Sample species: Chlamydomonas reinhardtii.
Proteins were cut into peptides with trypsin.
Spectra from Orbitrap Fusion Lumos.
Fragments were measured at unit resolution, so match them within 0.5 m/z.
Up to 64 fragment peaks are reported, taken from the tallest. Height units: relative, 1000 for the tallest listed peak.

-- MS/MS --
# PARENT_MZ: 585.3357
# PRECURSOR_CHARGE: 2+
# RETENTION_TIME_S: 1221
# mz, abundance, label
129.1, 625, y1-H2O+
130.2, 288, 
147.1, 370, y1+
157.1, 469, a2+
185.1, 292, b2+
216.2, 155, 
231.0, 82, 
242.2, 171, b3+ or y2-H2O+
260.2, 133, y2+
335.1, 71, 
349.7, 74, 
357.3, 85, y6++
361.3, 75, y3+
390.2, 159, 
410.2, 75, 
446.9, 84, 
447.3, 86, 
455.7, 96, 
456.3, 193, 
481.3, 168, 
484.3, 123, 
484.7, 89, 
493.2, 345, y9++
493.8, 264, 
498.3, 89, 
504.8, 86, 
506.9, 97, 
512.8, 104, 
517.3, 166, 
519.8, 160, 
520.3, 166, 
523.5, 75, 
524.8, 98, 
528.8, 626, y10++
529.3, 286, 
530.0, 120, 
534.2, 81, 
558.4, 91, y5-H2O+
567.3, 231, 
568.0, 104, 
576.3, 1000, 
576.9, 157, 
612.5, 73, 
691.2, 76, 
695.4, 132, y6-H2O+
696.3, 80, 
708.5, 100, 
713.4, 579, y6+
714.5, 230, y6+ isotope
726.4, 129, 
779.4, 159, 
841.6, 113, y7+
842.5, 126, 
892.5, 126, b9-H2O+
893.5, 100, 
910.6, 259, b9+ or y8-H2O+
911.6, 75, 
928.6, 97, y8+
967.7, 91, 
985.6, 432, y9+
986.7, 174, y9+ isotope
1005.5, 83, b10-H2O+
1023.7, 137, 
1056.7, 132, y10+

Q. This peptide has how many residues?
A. Residues: 11.

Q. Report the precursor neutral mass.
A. Computed: 1168.657 Da. Method: (m/z − 1.00728) × 2.

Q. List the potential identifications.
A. LAGSKHSQTLK
Confidence in the match: almost certain